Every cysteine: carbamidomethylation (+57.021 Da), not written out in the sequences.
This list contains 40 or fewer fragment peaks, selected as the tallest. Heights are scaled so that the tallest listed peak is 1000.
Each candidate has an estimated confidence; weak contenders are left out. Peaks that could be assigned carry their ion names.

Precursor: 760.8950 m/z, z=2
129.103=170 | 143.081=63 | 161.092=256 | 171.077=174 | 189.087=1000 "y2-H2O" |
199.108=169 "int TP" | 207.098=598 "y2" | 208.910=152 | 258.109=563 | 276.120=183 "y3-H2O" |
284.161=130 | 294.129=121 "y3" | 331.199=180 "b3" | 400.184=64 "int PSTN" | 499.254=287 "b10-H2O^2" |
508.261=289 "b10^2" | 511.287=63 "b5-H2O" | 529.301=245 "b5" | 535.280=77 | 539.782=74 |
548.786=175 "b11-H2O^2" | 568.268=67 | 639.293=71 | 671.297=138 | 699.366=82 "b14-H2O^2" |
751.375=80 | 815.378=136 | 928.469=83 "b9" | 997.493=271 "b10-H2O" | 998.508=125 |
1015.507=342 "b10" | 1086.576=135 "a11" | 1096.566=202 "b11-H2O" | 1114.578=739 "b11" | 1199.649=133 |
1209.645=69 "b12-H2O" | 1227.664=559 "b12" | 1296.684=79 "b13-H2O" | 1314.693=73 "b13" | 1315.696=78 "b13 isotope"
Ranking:
1. KTTPTPSTNSVLSTS (99%)
Modifications: none | Theoretical neutral mass: 1519.7730 Da | Intensity explained: 72% | Bond coverage: 7 of 14 | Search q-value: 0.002 | Protein's organism: Homo sapiens | Cleavage: one end was not made by the enzyme

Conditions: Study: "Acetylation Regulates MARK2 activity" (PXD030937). Sampled organism(s): Homo sapiens. Conditions of this sample: strain: 293A; material: immunopurified MARK2 gel band from transfected cells; genotype: MARK2-K82R (kinase inactive) overexpression. The protease here was trypsin. Mass spectrometer Q Exactive HF, fragmentation HCD.